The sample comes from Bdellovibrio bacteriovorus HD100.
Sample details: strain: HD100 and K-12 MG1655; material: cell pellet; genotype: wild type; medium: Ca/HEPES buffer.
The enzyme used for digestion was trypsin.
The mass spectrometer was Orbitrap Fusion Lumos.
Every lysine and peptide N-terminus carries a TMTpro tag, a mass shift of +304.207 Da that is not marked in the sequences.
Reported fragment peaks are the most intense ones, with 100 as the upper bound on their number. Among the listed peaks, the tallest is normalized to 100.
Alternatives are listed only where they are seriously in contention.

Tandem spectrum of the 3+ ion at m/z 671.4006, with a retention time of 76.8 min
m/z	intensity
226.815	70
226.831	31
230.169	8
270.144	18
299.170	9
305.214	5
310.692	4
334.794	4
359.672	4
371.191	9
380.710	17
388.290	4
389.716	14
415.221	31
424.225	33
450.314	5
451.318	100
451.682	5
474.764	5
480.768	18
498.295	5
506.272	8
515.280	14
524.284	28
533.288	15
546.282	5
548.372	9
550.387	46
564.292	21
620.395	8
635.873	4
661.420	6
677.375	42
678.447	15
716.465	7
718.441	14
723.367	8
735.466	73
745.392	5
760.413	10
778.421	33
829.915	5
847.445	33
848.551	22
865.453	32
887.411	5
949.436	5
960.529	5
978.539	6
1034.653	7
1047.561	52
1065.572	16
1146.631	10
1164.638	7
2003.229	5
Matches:
* DGSLTSISVIGQVK, 0.99
Modifications: only the fixed ones; Share of listed intensity explained: 58%; Bonds covered: 11 of 13; Protein's organism: Bdellovibrio bacteriovorus; Measured neutral mass: 2011.180 Da; Order taken from the database: D1-S3
Annotation: 299.170 (int(IGQ)) | 305.214 (intact tag) | 451.318 (y1+) | 546.282 (b3-H2O+) | 550.387 (y2+) | 564.292 (b3+) | 661.420 (y3-NH3+) | 677.375 (b4+) | 678.447 (y3+) | 718.441 (y4-NH3+) | 735.466 (y4+) | 760.413 (b5-H2O+) | 778.421 (b5+) | 847.445 (b6-H2O+) | 848.551 (y5+) | 865.453 (b6+) | 960.529 (b7-H2O+) | 978.539 (b7+) | 1034.653 (y7+) | 1047.561 (b8-H2O+) | 1065.572 (b8+) | 1146.631 (b9-H2O+) | 1164.638 (b9+)